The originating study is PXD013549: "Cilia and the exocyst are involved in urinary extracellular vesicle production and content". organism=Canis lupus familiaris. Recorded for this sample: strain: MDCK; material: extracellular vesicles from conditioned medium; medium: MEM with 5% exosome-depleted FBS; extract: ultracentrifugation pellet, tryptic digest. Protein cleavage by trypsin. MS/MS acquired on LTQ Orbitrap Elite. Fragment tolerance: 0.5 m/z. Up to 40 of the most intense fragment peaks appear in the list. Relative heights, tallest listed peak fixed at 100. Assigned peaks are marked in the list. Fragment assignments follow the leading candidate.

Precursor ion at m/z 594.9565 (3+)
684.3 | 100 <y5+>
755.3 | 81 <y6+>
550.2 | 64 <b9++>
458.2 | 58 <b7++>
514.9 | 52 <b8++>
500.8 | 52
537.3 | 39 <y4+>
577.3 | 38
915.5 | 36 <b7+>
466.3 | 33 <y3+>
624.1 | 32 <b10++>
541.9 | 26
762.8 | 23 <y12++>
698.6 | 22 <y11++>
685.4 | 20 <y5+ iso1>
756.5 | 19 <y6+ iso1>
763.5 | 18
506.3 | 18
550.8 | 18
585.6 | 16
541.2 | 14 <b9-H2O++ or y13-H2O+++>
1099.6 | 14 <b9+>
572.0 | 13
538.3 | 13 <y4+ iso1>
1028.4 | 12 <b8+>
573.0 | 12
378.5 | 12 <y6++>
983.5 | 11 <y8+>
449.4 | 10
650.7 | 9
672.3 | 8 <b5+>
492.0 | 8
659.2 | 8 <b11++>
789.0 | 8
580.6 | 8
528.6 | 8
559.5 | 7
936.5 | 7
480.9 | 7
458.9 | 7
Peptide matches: {"[+57.0215]-SNEQRQDIAFAYQR": "70%"}
Precursor neutral mass: 1781.848 Da